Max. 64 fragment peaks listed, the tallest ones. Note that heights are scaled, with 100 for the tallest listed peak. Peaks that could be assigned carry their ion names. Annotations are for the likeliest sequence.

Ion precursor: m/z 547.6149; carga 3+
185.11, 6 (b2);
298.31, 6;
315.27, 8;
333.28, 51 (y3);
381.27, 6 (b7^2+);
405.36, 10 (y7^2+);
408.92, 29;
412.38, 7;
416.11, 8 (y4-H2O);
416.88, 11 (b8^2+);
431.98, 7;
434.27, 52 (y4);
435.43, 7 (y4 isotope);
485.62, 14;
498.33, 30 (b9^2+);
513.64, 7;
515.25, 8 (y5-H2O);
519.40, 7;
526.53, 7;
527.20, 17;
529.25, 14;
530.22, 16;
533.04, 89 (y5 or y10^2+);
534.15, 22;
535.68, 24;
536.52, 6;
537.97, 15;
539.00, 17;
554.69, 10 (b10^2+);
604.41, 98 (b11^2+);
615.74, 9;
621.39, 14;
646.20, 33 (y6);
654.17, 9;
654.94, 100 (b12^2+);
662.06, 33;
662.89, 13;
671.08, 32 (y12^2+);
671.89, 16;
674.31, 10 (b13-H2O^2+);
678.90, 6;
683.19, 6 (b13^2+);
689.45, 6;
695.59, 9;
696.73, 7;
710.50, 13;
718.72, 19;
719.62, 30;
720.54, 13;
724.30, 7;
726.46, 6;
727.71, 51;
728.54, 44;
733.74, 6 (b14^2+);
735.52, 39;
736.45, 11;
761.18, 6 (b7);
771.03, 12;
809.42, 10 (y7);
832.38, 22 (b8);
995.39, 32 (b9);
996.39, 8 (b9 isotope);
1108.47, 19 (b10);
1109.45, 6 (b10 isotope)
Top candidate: LADEFNAAYIVTGTR, probability 99%
Modifications: none | Calculated mass: 1639.8206 Da | Intensity explained: 53% | Order not fixed by the main ion series: L1-A2, E4-A7

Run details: This sample is of Magallana gigas origin. Sample conditions: material: gill mitochondria; extract: phosphoprotein-enriched mitochondrial proteins. The proteins underwent trypsin digestion. Fragments were measured at unit resolution, so match them within 0.5 m/z.